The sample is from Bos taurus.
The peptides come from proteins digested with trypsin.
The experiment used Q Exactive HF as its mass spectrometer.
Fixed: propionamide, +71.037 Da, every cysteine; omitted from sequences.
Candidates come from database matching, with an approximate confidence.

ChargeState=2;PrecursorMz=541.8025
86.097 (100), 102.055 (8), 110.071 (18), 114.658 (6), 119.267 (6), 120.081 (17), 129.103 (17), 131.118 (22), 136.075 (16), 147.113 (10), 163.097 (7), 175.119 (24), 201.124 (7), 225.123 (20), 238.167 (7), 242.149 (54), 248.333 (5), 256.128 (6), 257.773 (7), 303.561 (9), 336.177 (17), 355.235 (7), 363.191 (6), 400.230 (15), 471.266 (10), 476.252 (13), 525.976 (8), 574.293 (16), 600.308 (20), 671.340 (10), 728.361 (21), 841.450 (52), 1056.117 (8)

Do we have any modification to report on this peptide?
Modifications to report: none.

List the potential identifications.
LQLQEAGPAR 0.99

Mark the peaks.
175.119 y1, 400.230 y4, 471.266 y5, 600.308 y6, 728.361 y7, 841.450 y8, 242.149 b2, 355.235 b3, 476.252 y9-18(2+), 225.123 b2-17, 86.097 Imm-L/I, 102.055 Imm-E

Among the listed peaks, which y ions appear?
y1, y4, y5, y6, y7 and y8.

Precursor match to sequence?
The theoretical m/z is 541.8013, which gives an error of +2.3 ppm.